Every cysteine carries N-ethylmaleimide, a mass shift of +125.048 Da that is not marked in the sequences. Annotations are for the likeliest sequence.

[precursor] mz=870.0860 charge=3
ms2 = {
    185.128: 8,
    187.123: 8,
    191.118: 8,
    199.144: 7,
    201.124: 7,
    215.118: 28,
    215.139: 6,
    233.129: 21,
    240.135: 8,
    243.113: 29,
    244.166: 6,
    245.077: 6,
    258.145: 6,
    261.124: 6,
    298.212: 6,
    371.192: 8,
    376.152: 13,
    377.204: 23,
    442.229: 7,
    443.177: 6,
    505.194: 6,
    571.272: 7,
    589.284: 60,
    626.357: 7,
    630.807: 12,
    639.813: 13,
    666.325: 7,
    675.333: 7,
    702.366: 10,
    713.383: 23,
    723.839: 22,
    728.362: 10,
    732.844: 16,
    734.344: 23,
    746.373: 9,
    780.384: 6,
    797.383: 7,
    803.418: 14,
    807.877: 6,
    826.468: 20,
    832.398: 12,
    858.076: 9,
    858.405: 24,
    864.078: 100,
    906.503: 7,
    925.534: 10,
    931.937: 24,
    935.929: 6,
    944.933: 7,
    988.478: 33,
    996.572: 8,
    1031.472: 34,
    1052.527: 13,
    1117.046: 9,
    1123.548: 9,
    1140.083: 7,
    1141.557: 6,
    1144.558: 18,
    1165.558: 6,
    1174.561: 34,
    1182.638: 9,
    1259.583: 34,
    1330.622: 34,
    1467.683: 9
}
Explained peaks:
864.078  precursor-H2O+++
589.284  y5
1259.583  y10
1330.622  y11
1031.472  y8
1174.561  y19++
988.478  y16++
243.113  b2-H2O
858.405  y14++
931.937  y15++
734.344  y12++
377.204  y3
723.839  b12-H2O++
233.129  a2
1144.558  y9
732.844  b12++
803.418  y7
1052.527  y17++
639.813  b10++
376.152  b3
630.807  b10-H2O++
832.398  y20+++
702.366  y6
728.362  b6-H2O
1117.046  y18++
1123.548  b9-H2O
1467.683  y12
746.373  b6
666.325  b11-H2O++
675.333  b11++
944.933  b15-H2O++
505.194  b4
258.145  y2-H2O
780.384  b13-H2O++
245.077  int DE
1165.558  y19-H2O++
261.124  b2
807.877  y13++
1141.557  b9
215.139  int TL
443.177  int PDTE
Top hit: [Acetyl]-AFDEKLFTFHADICTLPDTEK
Conf.: 0.80
Also possible: another sequence or form, 0.20
Measured neutral mass: 2607.236 Da

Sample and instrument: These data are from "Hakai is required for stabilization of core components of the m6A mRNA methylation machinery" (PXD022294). Taxonomy: Drosophila melanogaster. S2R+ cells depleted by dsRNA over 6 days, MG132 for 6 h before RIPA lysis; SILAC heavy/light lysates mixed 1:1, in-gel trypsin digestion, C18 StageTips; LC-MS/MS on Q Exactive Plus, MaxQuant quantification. The sample: strain: S2R+; material: cells; silac mix: Hakai knockdown (heavy) vs lacZ control knockdown (light), forward. Protease: trypsin. For these measurements the instrument was Q Exactive Plus and fragmentation was done by HCD.